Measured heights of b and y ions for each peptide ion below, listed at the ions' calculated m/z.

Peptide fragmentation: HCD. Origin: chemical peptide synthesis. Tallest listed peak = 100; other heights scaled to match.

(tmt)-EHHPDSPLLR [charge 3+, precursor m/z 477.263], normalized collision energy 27
> 797.45   67 "y7"
> 700.40   17 "y6"
> 633.33   59 "b3"
> 585.37   31 "y5"
> 571.79   8 "b8++"
> 536.29   6 "y9++"
> 498.34   10 "y4"
> 496.27   87 "b2"
> 467.76   17 "y8++"
> 466.72   8 "b6++"
> 423.21   25 "b5++"
> 399.23   100 "y7++"
> 359.21   15 "b1"
> 317.17   46 "b3++"
> 248.64   3 "b2++"
> 175.12   12 "y1"

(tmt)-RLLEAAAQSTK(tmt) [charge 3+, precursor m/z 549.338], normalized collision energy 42
> 1082.65   3 "b8"
> 954.59   13 "b7"
> 905.53   3 "y7"
> 883.56   20 "b6"
> 834.49   4 "y6"
> 812.52   19 "b5"
> 763.45   13 "y5"
> 741.48   24 "b4"
> 692.41   25 "y4"
> 635.87   1 "b10++"
> 612.44   5 "b3"
> 585.35   4 "b9++"
> 574.33   2 "y9++"
> 564.36   100 "y3"
> 541.83   22 "b8++"
> 499.36   3 "b2"
> 477.80   30 "b7++"
> 477.32   58 "y2"
> 442.28   71 "b6++"
> 406.76   54 "b5++"
> 386.27   11 "b1"
> 376.28   69 "y1"
> 371.24   72 "b4++"
> 306.72   6 "b3++"
> 250.18   4 "b2++"
> 239.17   4 "y2++"
> 193.64   11 "b1++"

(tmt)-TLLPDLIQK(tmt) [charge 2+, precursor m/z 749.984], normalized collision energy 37
> 1168.75   10 "y8"
> 1123.69   5 "b8"
> 1055.67   15 "y7"
> 995.63   10 "b7"
> 942.58   90 "y6"
> 882.55   14 "b6"
> 845.53   8 "y5"
> 769.47   33 "b5"
> 730.50   36 "y4"
> 617.42   17 "y3"
> 557.39   91 "b3"
> 504.33   39 "y2"
> 471.79   2 "y6++"
> 444.30   100 "b2"
> 376.28   32 "y1"
> 331.22   46 "b1"

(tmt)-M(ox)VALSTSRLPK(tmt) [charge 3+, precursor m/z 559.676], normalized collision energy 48
> 1301.74   4 "b10"
> 1201.75   2 "y9"
> 1130.71   2 "y8"
> 1017.63   3 "y7"
> 930.59   1 "y6"
> 660.40   3 "b4"
> 650.91   8 "y10++"
> 601.38   7 "y9++"
> 586.41   12 "y3"
> 565.86   3 "y8++"
> 547.31   7 "b3"
> 546.31   1 "b8++"
> 509.32   4 "y7++"
> 476.27   6 "b2"
> 473.33   100 "y2"
> 465.80   8 "y6++"
> 415.28   13 "y5++"
> 377.21   7 "b1"
> 376.28   37 "y1"
> 371.76   10 "y4++"
> 237.17   8 "y2++"

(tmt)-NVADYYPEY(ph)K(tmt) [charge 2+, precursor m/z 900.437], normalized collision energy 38
> 1456.66   2 "y9"
> 1357.59   4 "y8"
> 1286.55   4 "y7"
> 1181.57   4 "b8"
> 1171.53   13 "y6"
> 1052.53   1 "b7"
> 1008.46   14 "y5"
> 955.47   32 "b6"
> 845.40   81 "y4"
> 792.41   42 "b5"
> 748.35   2 "y3"
> 629.35   100 "b4"
> 619.31   20 "y2"
> 514.32   21 "b3"
> 443.28   36 "b2"
> 376.28   25 "y1"
> 344.21   64 "b1"

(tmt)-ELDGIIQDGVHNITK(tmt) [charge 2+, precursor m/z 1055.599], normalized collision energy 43
> 1269.69   7 "b10"
> 1170.62   15 "b9"
> 1113.60   19 "b8"
> 1112.63   5 "y8"
> 998.57   13 "b7"
> 997.60   15 "y7"
> 940.58   3 "y6"
> 870.51   22 "b6"
> 841.51   25 "y5"
> 760.90   2 "b12++"
> 757.43   66 "b5"
> 704.45   29 "y4"
> 644.35   77 "b4"
> 590.41   19 "y3"
> 587.32   100 "b3"
> 477.32   39 "y2"
> 472.30   20 "b2"
> 376.28   34 "y1"
> 359.21   66 "b1"

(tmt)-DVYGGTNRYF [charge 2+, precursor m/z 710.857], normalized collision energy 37
> 1076.52   54 "y9"
> 977.45   25 "y8"
> 936.46   15 "b7"
> 822.42   17 "b6"
> 814.38   18 "y7"
> 757.36   5 "y6"
> 721.37   33 "b5"
> 700.34   2 "y5"
> 664.35   27 "b4"
> 628.32   6 "b9++"
> 607.33   39 "b3"
> 599.29   7 "y4"
> 546.79   44 "b8++"
> 485.25   6 "y3"
> 444.27   47 "b2"
> 345.20   100 "b1"
> 329.15   10 "y2"
> 166.09   5 "y1"

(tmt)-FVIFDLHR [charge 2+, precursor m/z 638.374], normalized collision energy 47
> 899.51   3 "y7"
> 851.49   31 "b5"
> 800.44   2 "y6"
> 736.46   5 "b4"
> 687.36   3 "y5"
> 589.39   28 "b3"
> 540.29   4 "y4"
> 476.31   56 "b2"
> 425.26   60 "y3"
> 377.24   76 "b1"
> 312.18   15 "y2"
> 175.12   100 "y1"

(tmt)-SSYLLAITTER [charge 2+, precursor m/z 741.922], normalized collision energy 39
> 1308.72   10 "b10"
> 1166.64   15 "y10"
> 1079.61   10 "y9"
> 977.59   10 "b7"
> 916.55   15 "y8"
> 864.50   70 "b6"
> 803.46   20 "y7"
> 793.47   55 "b5"
> 690.38   20 "y6"
> 680.38   75 "b4"
> 619.34   10 "y5"
> 567.30   45 "b3"
> 540.31   5 "y9++"
> 506.26   10 "y4"
> 405.21   5 "y3"
> 404.23   30 "b2"
> 317.20   30 "b1"
> 304.16   10 "y2"
> 175.12   100 "y1"

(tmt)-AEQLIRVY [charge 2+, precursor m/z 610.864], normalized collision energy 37
> 920.52   25 "y7"
> 791.48   27 "y6"
> 784.48   35 "b5"
> 671.39   100 "b4"
> 663.42   10 "y5"
> 558.31   65 "b3"
> 550.33   8 "y4"
> 520.33   10 "b7++"
> 470.79   75 "b6++"
> 437.25   8 "y3"
> 430.25   21 "b2"
> 301.21   17 "b1"
> 281.15   6 "y2"
> 182.08   10 "y1"

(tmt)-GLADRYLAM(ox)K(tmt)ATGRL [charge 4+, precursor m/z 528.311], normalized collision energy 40
> 684.90   6 "y10++"
> 660.38   3 "b14+++"
> 603.37   30 "y9++"
> 589.34   3 "b12+++"
> 586.34   100 "b4"
> 546.82   19 "y8++"
> 545.32   22 "b8++"
> 531.98   9 "b10+++"
> 517.31   20 "y5"
> 511.30   11 "y7++"
> 509.80   16 "b7++"
> 508.97   3 "y11+++"
> 471.31   44 "b3"
> 453.26   12 "b6++"
> 446.27   10 "y4"
> 437.79   28 "y6++"
> 400.28   38 "b2"
> 371.72   69 "b5++"
> 345.22   19 "y3"
> 288.20   2 "y2"
> 287.19   11 "b1"
> 132.10   14 "y1"